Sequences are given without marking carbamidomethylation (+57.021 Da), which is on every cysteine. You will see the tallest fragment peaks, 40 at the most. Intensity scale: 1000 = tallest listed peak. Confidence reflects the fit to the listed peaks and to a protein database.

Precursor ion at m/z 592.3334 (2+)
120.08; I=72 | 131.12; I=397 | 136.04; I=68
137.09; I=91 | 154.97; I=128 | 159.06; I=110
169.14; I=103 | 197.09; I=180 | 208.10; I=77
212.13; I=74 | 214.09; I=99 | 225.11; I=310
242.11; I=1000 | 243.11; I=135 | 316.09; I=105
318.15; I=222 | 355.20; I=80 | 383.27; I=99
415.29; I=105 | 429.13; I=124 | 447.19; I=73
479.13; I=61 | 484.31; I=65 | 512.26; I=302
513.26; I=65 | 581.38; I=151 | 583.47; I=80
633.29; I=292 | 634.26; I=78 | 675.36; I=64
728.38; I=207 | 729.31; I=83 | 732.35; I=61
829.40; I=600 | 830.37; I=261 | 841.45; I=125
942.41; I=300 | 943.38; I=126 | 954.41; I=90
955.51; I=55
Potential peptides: {"LQLPVWEYK(+8.01)": "99%"}
Mods: a heavy SILAC label on K9 | Precursor error: -0.5 ppm | Share of listed intensity explained: 63% | Protein match: ATP-dependent RNA helicase DHX15 (DHX15, O43143) | Protein positions: 135-143
Fragment annotation: 154.97 (y1), 318.15 (y2), 447.19 (y3), 633.29 (y4), 732.35 (y5), 829.40 (y6), 415.29 (y6++), 942.41 (y7), 242.11 (b2), 355.20 (b3), 137.09 (y1-H2O), 429.13 (y3-H2O), 225.11 (b2-NH3), 214.09 (a2), 583.47 (p-H2O++), 136.04 (immonium Y), 159.06 (immonium W), 634.26 (y4 isotope), 830.37 (y6 isotope), 943.38 (y7 isotope)

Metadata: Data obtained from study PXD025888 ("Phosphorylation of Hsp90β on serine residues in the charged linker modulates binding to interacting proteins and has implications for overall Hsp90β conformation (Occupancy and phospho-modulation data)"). The sample is from Homo sapiens. Mass spectrometer used: Orbitrap Fusion. Low-resolution MS/MS; allow 0.5 m/z on fragment masses.